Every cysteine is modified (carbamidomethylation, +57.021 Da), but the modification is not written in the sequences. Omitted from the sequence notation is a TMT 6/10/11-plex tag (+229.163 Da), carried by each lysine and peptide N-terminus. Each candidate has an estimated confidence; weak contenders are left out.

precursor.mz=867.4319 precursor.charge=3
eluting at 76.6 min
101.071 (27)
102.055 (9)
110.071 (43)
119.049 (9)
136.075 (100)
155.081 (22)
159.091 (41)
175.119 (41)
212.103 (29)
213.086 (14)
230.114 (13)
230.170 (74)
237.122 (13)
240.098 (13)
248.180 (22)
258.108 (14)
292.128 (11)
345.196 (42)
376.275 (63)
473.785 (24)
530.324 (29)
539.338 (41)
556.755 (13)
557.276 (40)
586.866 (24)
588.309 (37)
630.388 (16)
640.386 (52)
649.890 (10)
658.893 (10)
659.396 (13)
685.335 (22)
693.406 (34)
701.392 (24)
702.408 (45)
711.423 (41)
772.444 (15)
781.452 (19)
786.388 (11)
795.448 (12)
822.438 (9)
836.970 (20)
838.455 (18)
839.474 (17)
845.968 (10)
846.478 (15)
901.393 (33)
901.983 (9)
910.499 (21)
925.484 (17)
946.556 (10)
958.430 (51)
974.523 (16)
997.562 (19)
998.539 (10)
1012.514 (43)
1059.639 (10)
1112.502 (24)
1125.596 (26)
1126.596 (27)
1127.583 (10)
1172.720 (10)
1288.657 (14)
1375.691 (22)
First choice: DPDQTDGPGLSYLSSHIANVER
Estimated confidence: 0.99
Could also be: none in contention
Modified residues: only the fixed ones | Molecular formula: C108[13C]4H175N30[15N]O40 | Share of listed intensity explained: 47% | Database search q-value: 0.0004 | Taxon: Bos taurus | Observed mass: 2599.274 Da | Order taken from the database: P2-D3, D6-G7, P8-G9, A18-E21
Annotation:
101.071 (27) "immonium Q"
102.055 (9) "immonium E"
110.071 (43) "immonium H"
119.049 (9) "unassigned"
136.075 (100) "immonium Y"
155.081 (22) "unassigned"
159.091 (41) "unassigned"
175.119 (41) "y1"
212.103 (29) "int GPG"
213.086 (14) "unassigned"
230.114 (13) "unassigned"
230.170 (74) "cleaved tag"
237.122 (13) "unassigned"
240.098 (13) "unassigned"
248.180 (22) "unassigned"
258.108 (14) "unassigned"
292.128 (11) "unassigned"
345.196 (42) "b1"
376.275 (63) "unassigned"
473.785 (24) "unassigned"
530.324 (29) "unassigned"
539.338 (41) "unassigned"
556.755 (13) "unassigned"
557.276 (40) "b3"
586.866 (24) "unassigned"
588.309 (37) "y5"
630.388 (16) "unassigned"
640.386 (52) "unassigned"
649.890 (10) "unassigned"
658.893 (10) "unassigned"
659.396 (13) "unassigned"
685.335 (22) "b4"
693.406 (34) "unassigned"
701.392 (24) "y6"
702.408 (45) "unassigned"
711.423 (41) "unassigned"
772.444 (15) "unassigned"
781.452 (19) "unassigned"
786.388 (11) "b5"
795.448 (12) "unassigned"
822.438 (9) "unassigned"
836.970 (20) "unassigned"
838.455 (18) "y7"
839.474 (17) "unassigned"
845.968 (10) "unassigned"
846.478 (15) "unassigned"
901.393 (33) "unassigned"
901.983 (9) "unassigned"
910.499 (21) "unassigned"
925.484 (17) "y8"
946.556 (10) "unassigned"
958.430 (51) "b7"
974.523 (16) "unassigned"
997.562 (19) "unassigned"
998.539 (10) "unassigned"
1012.514 (43) "y9"
1059.639 (10) "unassigned"
1112.502 (24) "b9"
1125.596 (26) "y10"
1126.596 (27) "y10 iso1"
1127.583 (10) "unassigned"
1172.720 (10) "unassigned"
1288.657 (14) "y11"
1375.691 (22) "y12"

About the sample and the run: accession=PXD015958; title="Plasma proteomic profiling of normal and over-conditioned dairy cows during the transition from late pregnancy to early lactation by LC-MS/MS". Sample source (organism): Bos taurus. The digest was prepared with trypsin. Measurements were performed with Q Exactive Plus as the instrument.